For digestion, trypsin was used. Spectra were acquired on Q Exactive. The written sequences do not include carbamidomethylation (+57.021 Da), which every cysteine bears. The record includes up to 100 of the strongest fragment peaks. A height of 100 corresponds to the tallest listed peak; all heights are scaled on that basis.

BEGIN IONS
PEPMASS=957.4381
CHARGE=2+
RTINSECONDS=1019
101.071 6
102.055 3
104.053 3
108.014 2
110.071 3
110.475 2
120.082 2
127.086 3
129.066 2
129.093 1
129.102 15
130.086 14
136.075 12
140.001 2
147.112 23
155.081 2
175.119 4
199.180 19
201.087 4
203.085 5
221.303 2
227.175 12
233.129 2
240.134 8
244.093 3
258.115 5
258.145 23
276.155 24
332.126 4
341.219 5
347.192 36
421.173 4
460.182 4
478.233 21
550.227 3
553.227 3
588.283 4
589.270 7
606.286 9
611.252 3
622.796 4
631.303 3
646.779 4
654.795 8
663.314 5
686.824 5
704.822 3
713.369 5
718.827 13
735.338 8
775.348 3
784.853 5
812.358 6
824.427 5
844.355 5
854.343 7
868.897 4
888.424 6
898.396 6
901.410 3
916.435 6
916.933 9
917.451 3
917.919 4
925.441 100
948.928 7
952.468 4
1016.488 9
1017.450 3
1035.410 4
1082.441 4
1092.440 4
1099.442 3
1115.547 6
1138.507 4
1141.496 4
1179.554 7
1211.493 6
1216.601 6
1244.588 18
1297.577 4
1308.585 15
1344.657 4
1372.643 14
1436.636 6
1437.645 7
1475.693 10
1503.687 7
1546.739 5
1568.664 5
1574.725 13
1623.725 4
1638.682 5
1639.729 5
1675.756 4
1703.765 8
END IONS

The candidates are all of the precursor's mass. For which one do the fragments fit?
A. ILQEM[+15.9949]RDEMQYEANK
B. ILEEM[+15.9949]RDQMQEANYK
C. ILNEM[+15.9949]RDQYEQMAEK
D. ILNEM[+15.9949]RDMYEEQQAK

Best fit: C

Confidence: 99%
Fragment annotation: 147.112 = y1 | 276.155 = y2 | 347.192 = y3 | 478.233 = y4 | 606.286 = y5 | 735.338 = y6 | 898.396 = y7 | 1141.496 = y9 | 1297.577 = y10 | 844.355 = y13(2+) | 227.175 = b2 | 341.219 = b3 | 888.424 = b7 | 1016.488 = b8 | 1179.554 = b9 | 1308.585 = b10 | 654.795 = b10(2+) | 1436.636 = b11 | 718.827 = b11(2+) | 129.102 = y1-H2O | 130.086 = y1-NH3 | 258.145 = y2-H2O | 588.283 = y5-H2O | 589.270 = y5-NH3 | 812.358 = y13-CH4SO(2+) | 824.427 = b7-CH4SO | 1115.547 = b9-CH4SO | 1244.588 = b10-CH4SO | 1372.643 = b11-CH4SO | 1503.687 = b12-CH4SO | 775.348 = b12-H2O(2+) | 1574.725 = b13-CH4SO | 1703.765 = b14-CH4SO | 199.180 = a2 | 925.441 = p-CH4SO(2+) | 948.928 = p-NH3(2+) | 201.087 = internal-AE | 203.085 = internal-MA | 244.093 = internal-NE | 332.126 = internal-MAE | 421.173 = internal-QYE | 460.182 = internal-EQMA | 101.071 = immonium Q | 102.055 = immonium E | 104.053 = immonium M | 136.075 = immonium Y | 1437.645 = b11 13C